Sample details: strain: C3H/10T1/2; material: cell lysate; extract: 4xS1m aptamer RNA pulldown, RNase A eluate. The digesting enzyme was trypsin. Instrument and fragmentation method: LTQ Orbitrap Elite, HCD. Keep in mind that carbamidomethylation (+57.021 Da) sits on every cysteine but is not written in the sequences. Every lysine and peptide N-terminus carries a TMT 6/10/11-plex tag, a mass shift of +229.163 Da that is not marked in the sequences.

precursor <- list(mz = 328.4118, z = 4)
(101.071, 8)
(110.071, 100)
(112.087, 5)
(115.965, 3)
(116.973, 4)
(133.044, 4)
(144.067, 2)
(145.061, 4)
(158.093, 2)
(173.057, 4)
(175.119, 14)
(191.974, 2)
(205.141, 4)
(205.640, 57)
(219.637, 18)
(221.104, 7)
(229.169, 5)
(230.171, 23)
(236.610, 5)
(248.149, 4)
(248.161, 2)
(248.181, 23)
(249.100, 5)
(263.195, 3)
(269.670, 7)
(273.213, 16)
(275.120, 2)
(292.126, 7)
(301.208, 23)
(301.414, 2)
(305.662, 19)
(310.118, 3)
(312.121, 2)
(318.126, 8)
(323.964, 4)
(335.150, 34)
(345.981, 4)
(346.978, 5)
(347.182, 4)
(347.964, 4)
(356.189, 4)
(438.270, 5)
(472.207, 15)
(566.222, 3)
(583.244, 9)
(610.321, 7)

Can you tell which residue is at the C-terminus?
Arginine (R).

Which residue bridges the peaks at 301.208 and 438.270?
A difference of 137.062 is observed; it matches histidine (H), residue mass 137.059.

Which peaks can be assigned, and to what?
[(110.071, "immonium H"), (335.150, "y2"), (301.208, "b1"), (230.171, "whole tag"), (305.662, "b4^2+"), (219.637, "b2^2+"), (273.213, "a1"), (472.207, "y3"), (175.119, "y1"), (583.244, "y4-17"), (318.126, "y2-17"), (101.071, "immonium Q"), (610.321, "b4"), (292.126, "y4-17^2+"), (236.610, "y3^2+"), (112.087, "immonium R-17"), (438.270, "b2"), (356.189, "b5^2+"), (133.044, "immonium C(cam)"), (248.149, "b3^2+"), (173.057, "internal GD"), (347.182, "b5-18^2+"), (145.061, "internal GD-28"), (310.118, "internal HGD"), (158.093, "y1-17")]

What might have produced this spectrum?
AHGDTQHCR (confident, 99%)